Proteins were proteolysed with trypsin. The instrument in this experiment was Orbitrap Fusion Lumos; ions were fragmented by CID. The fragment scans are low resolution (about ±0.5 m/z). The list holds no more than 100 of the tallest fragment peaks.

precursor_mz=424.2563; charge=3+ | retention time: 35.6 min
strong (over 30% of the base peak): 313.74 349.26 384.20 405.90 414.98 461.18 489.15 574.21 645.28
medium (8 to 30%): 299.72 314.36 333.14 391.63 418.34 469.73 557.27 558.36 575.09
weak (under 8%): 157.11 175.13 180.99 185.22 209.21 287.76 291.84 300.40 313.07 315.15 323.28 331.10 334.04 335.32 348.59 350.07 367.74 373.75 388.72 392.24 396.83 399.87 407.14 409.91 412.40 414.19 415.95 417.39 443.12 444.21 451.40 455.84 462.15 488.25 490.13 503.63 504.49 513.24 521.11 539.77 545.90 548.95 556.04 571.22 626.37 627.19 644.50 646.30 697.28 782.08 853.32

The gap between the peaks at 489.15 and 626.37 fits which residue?
For a gap of 137.22, the match is histidine (H), with residue mass 137.06.

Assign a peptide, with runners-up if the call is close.
(+304.21)-LAHALQSAR
Estimated confidence: 0.99

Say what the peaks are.
175.13 (y1), 313.74 (b3++), 333.14 (y3), 349.26 (b4++), 391.63 (y7++), 405.90 (b5++), 443.12 (y4-H2O), 461.18 (y4), 462.15 (y4 M+1), 469.73 (b6++), 489.15 (b2), 490.13 (b2 M+1), 513.24 (b7++), 539.77 (b8-H2O++), 548.95 (b8++), 557.27 (y5-NH3), 574.21 (y5), 575.09 (y5 M+1), 626.37 (b3), 627.19 (b3 M+1), 645.28 (y6), 646.30 (y6 M+1)

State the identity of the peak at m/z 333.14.
Peak m/z 333.14 -> y3: the last 3 residues (SAR), charge 1+.